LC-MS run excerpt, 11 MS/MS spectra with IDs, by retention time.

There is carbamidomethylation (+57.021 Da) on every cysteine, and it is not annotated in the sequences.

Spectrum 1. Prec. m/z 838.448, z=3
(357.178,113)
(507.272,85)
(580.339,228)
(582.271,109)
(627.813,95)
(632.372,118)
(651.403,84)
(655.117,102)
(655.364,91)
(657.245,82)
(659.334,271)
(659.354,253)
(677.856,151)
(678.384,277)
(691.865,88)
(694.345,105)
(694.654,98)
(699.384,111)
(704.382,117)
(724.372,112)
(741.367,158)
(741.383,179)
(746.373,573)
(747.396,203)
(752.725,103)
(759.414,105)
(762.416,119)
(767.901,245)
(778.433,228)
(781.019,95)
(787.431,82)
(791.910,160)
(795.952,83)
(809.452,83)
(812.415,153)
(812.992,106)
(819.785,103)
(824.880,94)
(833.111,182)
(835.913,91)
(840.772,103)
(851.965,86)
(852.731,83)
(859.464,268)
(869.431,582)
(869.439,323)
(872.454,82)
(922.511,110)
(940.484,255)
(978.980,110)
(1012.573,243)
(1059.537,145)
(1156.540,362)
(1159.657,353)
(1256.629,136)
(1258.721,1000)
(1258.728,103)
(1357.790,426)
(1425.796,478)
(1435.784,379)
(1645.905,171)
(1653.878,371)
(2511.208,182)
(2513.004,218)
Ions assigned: 580.339 b10^2, 677.856 y14^2, 741.383 y7, 778.433 b14-H2O^2, 787.431 b14^2, 791.910 y16-H2O^2, 812.415 y8, 869.439 y9, 940.484 y10, 1012.573 b9, 1156.540 y12, 1159.657 b10, 1258.721 b11, 1357.790 b12
Suggested sequence: IAFDKPLQVFVVSEAGASVYSASK (confidence 90%)

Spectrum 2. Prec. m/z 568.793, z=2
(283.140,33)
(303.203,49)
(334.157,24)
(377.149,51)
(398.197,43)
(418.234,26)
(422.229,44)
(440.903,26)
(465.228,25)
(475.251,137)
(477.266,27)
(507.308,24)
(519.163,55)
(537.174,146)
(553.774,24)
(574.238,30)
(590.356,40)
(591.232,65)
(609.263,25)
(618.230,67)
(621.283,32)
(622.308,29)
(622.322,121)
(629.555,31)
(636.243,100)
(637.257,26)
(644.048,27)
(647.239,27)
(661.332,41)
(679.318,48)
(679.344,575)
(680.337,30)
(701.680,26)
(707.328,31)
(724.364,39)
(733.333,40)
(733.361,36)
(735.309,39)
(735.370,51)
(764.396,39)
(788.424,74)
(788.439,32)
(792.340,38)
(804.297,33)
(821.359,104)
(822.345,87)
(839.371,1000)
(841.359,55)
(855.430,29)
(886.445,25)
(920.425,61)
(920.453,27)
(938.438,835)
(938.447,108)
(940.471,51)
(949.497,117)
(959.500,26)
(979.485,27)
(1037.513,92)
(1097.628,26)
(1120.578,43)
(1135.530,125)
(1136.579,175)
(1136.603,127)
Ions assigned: 303.203 y3, 377.149 int GFGD, 418.234 y4, 475.251 y5, 622.322 y6, 661.332 y7-H2O, 679.344 y7, 821.359 y8-H2O, 822.345 y8-NH3, 839.371 y8, 920.425 y9-H2O, 938.438 y9, 1037.513 y10, 1136.579 precursor
Suggested sequence: VVVCGFGDVGK (confidence 99%)

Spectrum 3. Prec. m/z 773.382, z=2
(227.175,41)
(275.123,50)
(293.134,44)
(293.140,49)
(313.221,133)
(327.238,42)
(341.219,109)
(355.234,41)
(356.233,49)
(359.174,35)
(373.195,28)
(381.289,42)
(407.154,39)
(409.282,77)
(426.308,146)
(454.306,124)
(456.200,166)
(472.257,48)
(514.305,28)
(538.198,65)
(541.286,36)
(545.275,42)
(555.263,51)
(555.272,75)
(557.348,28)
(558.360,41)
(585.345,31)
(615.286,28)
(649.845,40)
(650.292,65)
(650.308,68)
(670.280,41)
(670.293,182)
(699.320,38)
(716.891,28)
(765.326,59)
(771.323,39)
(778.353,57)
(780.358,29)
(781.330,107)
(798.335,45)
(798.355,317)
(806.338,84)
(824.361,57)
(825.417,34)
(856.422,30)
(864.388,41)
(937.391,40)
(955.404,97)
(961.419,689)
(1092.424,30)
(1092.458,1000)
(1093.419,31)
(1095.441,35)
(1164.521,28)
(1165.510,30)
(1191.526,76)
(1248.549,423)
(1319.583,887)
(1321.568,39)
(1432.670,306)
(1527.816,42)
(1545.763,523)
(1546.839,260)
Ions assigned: 227.175 b2, 275.123 y2-H2O, 293.134 y2, 327.238 a4, 341.219 int LAGV, 355.234 b4, 359.174 int AGVM, 407.154 int YQD, 426.308 a5, 454.306 b5, 456.200 y3, 538.198 int MYQD, 555.263 y4, 557.348 a6, 585.345 b6, 670.293 y5, 781.330 y6-NH3, 798.355 y6, 961.419 y7, 1092.458 y8, 1191.526 y9, 1248.549 y10, 1319.583 y11, 1432.670 y12, 1545.763 precursor
Suggested sequence: ILAGVMYQDVYHH (confidence 99%)

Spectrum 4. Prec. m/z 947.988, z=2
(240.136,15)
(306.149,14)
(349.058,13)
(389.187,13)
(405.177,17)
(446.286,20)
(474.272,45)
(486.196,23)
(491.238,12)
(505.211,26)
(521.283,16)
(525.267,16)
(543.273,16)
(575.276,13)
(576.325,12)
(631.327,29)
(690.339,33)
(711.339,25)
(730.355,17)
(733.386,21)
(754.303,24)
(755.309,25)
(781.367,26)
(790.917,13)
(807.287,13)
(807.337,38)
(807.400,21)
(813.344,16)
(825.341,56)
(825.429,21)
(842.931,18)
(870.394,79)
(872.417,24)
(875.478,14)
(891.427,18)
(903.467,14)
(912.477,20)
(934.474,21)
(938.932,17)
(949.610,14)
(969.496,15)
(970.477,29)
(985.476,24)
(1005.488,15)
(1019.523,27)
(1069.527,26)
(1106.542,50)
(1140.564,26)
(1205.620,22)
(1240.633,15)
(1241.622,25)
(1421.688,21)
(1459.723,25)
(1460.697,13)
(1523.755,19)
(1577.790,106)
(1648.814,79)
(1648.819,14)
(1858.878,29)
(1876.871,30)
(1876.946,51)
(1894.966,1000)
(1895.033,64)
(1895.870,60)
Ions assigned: 474.272 b5, 690.339 b7, 711.339 y13^2, 891.427 y8, 1019.523 y9, 1106.542 y10, 1205.620 y11, 1421.688 y13, 1577.790 y15, 1648.819 y16, 1894.966 precursor
Suggested sequence: FVAGVTDVSKEMGGIQEK (confidence 90%)

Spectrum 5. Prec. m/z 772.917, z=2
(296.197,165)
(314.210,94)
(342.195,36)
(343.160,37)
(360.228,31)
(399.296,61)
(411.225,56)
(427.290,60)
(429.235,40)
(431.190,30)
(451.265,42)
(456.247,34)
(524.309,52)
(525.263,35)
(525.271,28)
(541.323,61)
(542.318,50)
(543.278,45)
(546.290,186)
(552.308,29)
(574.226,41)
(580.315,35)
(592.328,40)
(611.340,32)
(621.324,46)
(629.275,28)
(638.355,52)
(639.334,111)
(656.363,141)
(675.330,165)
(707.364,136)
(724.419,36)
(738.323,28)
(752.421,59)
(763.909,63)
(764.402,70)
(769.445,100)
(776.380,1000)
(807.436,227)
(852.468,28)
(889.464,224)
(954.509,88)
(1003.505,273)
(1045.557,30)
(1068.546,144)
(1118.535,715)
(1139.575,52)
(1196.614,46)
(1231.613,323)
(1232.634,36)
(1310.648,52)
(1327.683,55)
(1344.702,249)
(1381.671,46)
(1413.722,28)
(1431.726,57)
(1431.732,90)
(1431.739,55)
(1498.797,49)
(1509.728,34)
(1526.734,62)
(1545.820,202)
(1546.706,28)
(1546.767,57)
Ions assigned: 296.197 b3-H2O, 314.210 b3, 343.160 int LDN, 360.228 y3, 399.296 a4, 427.290 b4, 429.235 int SLLD, 456.247 int LLDN, 524.309 b5-H2O, 542.318 b5, 546.290 y5, 638.355 b6-H2O, 639.334 b6-NH3, 656.363 b6, 675.330 y6, 707.364 y13-H2O^2, 752.421 b7-NH3, 763.909 precursor-H2O^2, 764.402 precursor-NH3^2, 769.445 b7, 776.380 y7, 889.464 y8, 1003.505 y9, 1118.535 y10, 1231.613 y11, 1327.683 y12-NH3, 1344.702 y12, 1381.671 b13-NH3, 1413.722 y13-H2O, 1431.732 y13
Suggested sequence: ISLLDNITEGENVK (confidence 99%)
Likely interfering peptide: FSNGANFVQELYR (2+, m/z 772.88): 451.265 y3, 738.323 b7, 807.436 y6, 954.509 y7, 1068.546 y8, 1196.614 y10, 1310.648 y11

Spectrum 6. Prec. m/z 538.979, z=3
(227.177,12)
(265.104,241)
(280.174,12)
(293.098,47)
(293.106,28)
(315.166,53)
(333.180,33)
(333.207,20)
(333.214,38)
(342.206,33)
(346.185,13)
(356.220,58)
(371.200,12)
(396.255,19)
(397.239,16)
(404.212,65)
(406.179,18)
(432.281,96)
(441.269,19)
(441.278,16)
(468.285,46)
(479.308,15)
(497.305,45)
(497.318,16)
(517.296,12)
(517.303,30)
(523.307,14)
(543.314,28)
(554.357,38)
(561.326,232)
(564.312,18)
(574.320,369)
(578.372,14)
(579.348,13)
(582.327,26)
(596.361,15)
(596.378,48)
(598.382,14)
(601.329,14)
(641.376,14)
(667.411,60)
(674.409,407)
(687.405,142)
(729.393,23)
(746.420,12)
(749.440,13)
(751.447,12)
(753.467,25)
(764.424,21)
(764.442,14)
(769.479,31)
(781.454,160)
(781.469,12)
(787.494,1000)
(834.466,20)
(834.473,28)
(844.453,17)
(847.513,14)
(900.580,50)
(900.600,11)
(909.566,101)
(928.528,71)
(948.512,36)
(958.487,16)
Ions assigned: 315.166 y3-H2O, 333.180 y3, 396.255 b4, 404.212 y4, 497.305 b5, 517.296 y5, 574.320 y6, 578.372 b6-H2O, 579.348 b6-NH3, 596.378 b6, 601.329 y12-H2O^2, 667.411 b7, 687.405 y7, 764.424 b8-NH3, 781.454 b8, 834.473 y8, 928.528 b9, 948.512 y9
Suggested sequence: KAPVTVANFIGLAEGK (confidence 99%)

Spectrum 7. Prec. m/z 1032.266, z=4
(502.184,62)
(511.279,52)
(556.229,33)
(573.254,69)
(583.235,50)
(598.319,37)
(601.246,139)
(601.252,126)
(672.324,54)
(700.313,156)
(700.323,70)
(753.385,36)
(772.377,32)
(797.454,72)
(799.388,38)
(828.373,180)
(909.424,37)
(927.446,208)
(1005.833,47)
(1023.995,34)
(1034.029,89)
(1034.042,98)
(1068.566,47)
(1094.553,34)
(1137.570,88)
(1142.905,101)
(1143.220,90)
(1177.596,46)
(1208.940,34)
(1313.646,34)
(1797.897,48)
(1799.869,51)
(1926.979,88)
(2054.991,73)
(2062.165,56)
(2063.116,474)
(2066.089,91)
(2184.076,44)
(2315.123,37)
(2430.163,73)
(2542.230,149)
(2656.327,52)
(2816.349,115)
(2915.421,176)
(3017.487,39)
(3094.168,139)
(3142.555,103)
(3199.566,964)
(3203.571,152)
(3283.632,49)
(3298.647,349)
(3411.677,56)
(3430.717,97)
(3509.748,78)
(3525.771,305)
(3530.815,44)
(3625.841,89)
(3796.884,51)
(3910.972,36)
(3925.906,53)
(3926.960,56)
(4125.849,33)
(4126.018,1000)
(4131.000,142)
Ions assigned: 502.184 b5, 573.254 a6, 583.235 b6-H2O, 601.246 b6, 672.324 a7, 700.313 b7, 772.377 y23^3, 797.454 y7, 828.373 b8, 909.424 b9-H2O, 927.446 b9, 1068.566 y10, 1142.905 y33^3, 1208.940 y35^3, 1926.979 y19, 2184.076 y22, 2315.123 y23, 2430.163 y24, 2656.327 y26, 2816.349 y27, 2915.421 y28, 3142.555 y30, 3199.566 y31, 3298.647 y32, 3525.771 y34, 3796.884 y37, 3925.906 y38, 4126.018 precursor
Suggested sequence: AEEGDVVQVGQVVCLIDMDAAKPEGSSSSVAEAPKQEAPK (confidence 90%)

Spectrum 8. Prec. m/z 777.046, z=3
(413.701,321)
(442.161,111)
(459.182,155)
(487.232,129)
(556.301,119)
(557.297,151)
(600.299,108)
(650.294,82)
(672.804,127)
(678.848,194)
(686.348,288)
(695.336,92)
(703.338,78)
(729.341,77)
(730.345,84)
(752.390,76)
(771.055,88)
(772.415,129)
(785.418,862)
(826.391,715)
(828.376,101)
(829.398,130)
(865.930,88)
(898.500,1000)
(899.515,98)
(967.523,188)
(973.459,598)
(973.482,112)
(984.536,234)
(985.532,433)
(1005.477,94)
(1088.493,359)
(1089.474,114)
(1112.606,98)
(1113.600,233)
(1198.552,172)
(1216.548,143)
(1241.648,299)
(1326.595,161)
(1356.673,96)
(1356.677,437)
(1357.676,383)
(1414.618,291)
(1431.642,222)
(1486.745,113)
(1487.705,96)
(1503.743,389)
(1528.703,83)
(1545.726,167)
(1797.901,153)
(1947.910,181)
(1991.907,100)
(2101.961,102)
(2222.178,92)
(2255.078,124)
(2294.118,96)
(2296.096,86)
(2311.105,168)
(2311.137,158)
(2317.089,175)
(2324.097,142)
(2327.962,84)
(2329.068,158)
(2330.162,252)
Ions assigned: 413.701 y6^2, 459.182 int SQQD, 487.232 y7^2, 557.297 b5, 600.299 y4, 672.804 y10^2, 678.848 b12^2, 686.348 b6, 729.341 y5, 752.390 b13^2, 771.055 precursor-H2O^3, 785.418 b7, 826.391 y6, 898.500 b8, 967.523 b9-H2O, 973.459 y7, 985.532 b9, 1088.493 y8, 1113.600 b10, 1198.552 y9-H2O, 1216.548 y9, 1241.648 b11, 1326.595 y10-H2O, 1356.677 b12, 1357.676 b12 iso1, 1414.618 y11-NH3, 1431.642 y11, 1503.743 b13, 2255.078 y18-NH3
Suggested sequence: GREITEVLSQQDFPEFFMR (confidence 99%)

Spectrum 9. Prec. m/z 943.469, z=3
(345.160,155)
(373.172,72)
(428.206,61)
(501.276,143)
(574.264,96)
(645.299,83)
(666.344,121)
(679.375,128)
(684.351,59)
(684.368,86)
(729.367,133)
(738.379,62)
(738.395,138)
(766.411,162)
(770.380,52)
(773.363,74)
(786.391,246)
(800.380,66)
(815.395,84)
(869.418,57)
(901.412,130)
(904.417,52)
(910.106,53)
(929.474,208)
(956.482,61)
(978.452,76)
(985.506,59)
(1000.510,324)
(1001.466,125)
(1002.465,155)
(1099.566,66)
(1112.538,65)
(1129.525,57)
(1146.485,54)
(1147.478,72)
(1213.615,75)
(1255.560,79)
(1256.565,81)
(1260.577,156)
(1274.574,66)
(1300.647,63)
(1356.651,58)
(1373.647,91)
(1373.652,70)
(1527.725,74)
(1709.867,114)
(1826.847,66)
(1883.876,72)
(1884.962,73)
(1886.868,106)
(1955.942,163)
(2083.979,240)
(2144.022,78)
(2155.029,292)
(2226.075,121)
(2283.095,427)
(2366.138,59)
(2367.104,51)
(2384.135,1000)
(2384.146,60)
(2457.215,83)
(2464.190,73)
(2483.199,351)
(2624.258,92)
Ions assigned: 373.172 b4, 666.344 b7-H2O, 679.375 y6, 684.351 b7, 766.411 y7, 815.395 b8, 929.474 y8, 985.506 b10, 1000.510 y9, 1099.566 y10, 1213.615 y11, 1300.647 y12, 1826.847 y17-NH3
Suggested sequence: DVASPTIMGLDSNNLSNVAYSSIFANK (confidence 90%)

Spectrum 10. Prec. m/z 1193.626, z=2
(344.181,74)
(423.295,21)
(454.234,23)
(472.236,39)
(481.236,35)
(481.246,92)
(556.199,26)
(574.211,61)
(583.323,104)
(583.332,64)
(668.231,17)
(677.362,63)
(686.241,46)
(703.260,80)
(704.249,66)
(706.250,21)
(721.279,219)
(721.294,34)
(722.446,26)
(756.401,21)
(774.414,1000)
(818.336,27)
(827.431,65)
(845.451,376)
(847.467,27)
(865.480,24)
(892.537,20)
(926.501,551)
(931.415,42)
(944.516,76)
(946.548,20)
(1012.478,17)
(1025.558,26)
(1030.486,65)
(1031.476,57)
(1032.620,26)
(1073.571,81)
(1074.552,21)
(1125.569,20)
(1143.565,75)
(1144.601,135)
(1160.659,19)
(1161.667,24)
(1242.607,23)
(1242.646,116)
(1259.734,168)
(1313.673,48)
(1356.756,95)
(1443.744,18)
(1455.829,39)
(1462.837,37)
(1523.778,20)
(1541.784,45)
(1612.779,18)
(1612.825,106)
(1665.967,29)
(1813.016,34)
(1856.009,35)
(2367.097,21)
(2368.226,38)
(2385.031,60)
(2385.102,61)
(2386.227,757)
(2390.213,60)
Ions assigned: 423.295 int PLVL, 481.236 y4, 556.199 b6-H2O, 574.211 b6, 677.362 y6, 703.260 b7-H2O, 704.249 b7-NH3, 721.279 b7, 774.414 y7, 818.336 b8, 845.451 y8, 931.415 b9, 944.516 y9, 1012.478 b10-H2O, 1030.486 b10, 1073.571 y10, 1125.569 b11-H2O, 1143.565 b11, 1144.601 y11, 1242.646 b12, 1313.673 b13, 1356.756 y13, 1455.829 y14, 1523.778 b15-H2O, 1541.784 b15, 1612.825 b16, 1665.967 y16, 1813.016 y17, 2386.227 precursor
Suggested sequence: DTNAGDFPLVLVAEVAPPVYNGK (confidence 99%)

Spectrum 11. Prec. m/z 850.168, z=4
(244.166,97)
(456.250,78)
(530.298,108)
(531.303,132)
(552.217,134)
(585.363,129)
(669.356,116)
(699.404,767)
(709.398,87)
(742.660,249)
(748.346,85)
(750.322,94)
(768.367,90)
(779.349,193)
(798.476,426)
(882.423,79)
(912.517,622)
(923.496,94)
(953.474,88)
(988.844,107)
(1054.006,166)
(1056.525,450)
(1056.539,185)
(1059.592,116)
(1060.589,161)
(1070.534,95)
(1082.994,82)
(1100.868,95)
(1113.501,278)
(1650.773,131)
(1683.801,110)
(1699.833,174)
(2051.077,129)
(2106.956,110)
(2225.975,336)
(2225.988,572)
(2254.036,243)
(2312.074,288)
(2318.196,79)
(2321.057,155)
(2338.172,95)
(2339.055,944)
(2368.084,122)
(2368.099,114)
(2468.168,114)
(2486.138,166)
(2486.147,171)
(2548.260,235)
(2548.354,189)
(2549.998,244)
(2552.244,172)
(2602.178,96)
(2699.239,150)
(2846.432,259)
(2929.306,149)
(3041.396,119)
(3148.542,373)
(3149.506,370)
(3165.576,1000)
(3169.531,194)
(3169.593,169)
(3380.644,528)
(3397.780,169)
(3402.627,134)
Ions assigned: 244.166 y2, 456.250 int NDIL, 530.298 y9^2, 552.217 b5, 585.363 y5, 699.404 y6, 742.660 b21^3, 779.349 b8, 798.476 y7, 912.517 y8, 953.474 y17-H2O^2, 1059.592 y9, 1113.501 b21^2, 2225.975 b21, 2321.057 b22-H2O, 2339.055 b22, 2468.168 b23-H2O, 2486.138 b23, 2699.239 b25, 2846.432 y26, 3041.396 b28, 3148.542 y29-NH3, 3165.576 y29
Suggested sequence: TMGFDGAVSHIDDKHGVDIDDIFNVNDILPK (confidence 90%)

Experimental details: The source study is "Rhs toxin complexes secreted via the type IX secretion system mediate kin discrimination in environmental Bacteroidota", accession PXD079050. Organism of origin: Chryseobacterium nematophagum. Conditions of this sample: material: culture supernatant (secreted proteins); time: overnight culture; extract: TCA precipitation. The sample was digested using trypsin. MS/MS acquired on timsTOF HT.